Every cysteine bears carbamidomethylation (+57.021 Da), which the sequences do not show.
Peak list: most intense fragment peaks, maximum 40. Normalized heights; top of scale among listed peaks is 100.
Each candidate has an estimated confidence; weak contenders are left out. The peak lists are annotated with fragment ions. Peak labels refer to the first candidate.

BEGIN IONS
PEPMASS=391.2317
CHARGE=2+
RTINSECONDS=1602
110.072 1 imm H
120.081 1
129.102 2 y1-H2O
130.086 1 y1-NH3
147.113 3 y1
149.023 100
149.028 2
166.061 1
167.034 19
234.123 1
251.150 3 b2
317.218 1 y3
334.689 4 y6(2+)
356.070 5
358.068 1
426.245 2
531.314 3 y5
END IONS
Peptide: LHVDGLK
Estimated confidence: 90%
Modified residues: none; Calculated mass: 780.4494 Da; Precursor error: -0.7 ppm; Explained intensity: 12%; Cleavages seen: 4 of 6; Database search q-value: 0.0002; Protein match: HAM1-like N-terminal domain-containing protein (A0A0F7SG25); Organism: Phaffia rhodozyma; Measured neutral mass: 780.449 Da; Stretches of unproven order: V3-D4, G5-L6

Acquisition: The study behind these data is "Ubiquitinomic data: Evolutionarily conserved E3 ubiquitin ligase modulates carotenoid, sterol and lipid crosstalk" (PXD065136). Sample from Phaffia rhodozyma. Recorded for this sample: strain: CBS 6938; genotype: wild type; material: cells; time: 12 h culture; extract: K-ε-GG ubiquitin remnant peptide enrichment. The protein sample was treated with trypsin for digestion. Mass spectrometer Q Exactive HF-X, fragmentation HCD.